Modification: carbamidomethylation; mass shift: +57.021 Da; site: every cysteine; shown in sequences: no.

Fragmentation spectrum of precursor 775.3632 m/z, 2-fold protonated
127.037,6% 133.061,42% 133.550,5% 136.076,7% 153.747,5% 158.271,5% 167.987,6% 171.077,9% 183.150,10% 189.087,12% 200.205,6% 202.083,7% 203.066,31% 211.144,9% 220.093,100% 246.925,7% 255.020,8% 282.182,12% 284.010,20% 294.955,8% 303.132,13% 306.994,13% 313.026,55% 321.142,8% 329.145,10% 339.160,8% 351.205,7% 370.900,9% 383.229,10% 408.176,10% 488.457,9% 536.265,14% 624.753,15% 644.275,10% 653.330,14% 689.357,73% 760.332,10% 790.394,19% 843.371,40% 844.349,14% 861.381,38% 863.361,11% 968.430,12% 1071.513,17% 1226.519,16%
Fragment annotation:
mz,ion
133.061,y1
220.093,y2
321.142,y3
408.176,y4
689.357,y7
790.394,y8
329.145,b4
760.332,b8
861.381,b9
1071.513,b11
202.083,y2-H2O
203.066,y2-NH3
303.132,y3-H2O
843.371,b9-H2O
844.349,b9-NH3
171.077,ST-H2O internal
183.150,PL-CO internal
189.087,ST internal
211.144,PL internal
282.182,PLA internal
383.229,ATPL internal
ID: AGAENM[Oxidation]VATPLASTSN
Match confidence: 0.99
Not ruled out: -
Molecular formula: C62H104N18O26S
Mass error: +1.8 ppm
Measured neutral mass: 1548.712 Da

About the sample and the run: Sample from Homo sapiens. Fragmented by HCD.